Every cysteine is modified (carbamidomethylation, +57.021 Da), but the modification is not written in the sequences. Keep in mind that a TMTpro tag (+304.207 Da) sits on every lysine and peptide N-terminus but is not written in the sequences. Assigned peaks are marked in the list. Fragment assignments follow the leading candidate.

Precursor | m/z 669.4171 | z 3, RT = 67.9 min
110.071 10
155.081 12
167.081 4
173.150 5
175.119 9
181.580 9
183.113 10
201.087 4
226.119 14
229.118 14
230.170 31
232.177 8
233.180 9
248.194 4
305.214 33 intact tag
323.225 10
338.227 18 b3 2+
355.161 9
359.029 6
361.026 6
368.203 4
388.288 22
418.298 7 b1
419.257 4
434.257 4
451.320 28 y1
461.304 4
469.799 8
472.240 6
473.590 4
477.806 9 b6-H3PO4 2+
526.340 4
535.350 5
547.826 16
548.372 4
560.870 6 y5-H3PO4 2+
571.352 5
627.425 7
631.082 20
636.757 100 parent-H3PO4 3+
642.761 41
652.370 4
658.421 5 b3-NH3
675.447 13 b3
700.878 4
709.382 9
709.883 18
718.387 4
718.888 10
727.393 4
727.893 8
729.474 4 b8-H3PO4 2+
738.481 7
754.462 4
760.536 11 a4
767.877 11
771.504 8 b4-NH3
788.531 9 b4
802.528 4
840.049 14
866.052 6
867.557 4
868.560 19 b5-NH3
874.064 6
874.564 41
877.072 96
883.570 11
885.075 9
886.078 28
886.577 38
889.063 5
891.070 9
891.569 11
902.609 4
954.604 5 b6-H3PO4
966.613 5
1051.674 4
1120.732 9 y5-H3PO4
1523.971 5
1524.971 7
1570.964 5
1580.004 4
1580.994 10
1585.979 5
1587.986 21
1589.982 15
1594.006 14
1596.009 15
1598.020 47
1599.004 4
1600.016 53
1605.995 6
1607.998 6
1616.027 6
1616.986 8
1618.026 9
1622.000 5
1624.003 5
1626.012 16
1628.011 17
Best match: LTRIPS[Phospho]AKK 98%
Formula: C69[13C]21H160N17[15N]6O24P; Calculated monoisotopic mass: 2005.2271 Da; Share of listed intensity explained: 22%; Bonds covered: 4 of 8; Measured neutral mass: 2005.229 Da

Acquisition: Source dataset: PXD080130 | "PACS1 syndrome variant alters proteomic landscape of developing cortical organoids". The analysed material came from Homo sapiens. Sample details: material: cortical organoids. Digestion protease: trypsin. Instrument used: Orbitrap Fusion Lumos. Fragmentation used: HCD.